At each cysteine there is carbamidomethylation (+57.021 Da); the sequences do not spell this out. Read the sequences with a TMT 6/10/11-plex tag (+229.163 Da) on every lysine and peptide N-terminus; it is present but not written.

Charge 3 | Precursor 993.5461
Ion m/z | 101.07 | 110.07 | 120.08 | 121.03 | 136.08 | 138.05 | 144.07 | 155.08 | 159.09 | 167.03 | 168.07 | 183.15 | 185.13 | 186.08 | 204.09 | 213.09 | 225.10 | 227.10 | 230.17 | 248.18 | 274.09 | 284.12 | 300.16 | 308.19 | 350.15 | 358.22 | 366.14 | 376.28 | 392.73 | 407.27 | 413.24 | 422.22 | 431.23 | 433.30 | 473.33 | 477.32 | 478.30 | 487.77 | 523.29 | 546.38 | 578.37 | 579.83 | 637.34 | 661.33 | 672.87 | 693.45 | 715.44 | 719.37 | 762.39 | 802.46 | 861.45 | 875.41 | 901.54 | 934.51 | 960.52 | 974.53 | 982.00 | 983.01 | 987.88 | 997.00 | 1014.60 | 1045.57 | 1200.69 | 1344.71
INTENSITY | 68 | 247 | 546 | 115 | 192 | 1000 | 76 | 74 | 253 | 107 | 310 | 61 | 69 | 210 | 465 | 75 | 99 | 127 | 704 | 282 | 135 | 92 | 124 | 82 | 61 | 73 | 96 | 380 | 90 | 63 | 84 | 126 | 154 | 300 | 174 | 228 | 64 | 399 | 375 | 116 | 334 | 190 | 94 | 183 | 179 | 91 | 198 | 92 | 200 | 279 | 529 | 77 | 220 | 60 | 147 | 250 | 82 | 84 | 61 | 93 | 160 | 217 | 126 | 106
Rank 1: STQDTVIALDALSAYWIVSHTTK (0.99)
Intensity explained: 43% | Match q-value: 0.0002
Peak identities: [(376.28, "y1"), (477.32, "y2"), (578.37, "y3"), (715.44, "y4"), (358.22, "y4++"), (802.46, "y5"), (901.54, "y6"), (1014.60, "y7"), (1200.69, "y8"), (661.33, "b4"), (762.39, "b5"), (861.45, "b6"), (974.53, "b7"), (1045.57, "b8"), (1344.71, "b11"), (392.73, "y5-H2O++"), (987.88, "precursor-NH3+++"), (300.16, "internal ALD"), (413.24, "internal IALD"), (101.07, "immonium Q"), (110.07, "immonium H"), (136.08, "immonium Y"), (159.09, "immonium W"), (230.17, "whole tag")]

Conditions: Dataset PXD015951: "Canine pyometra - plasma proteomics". The specimen is from Canis lupus familiaris. Conditions of this sample: material: blood plasma. Proteolysis was carried out with trypsin. Note that the instrument was Q Exactive Plus.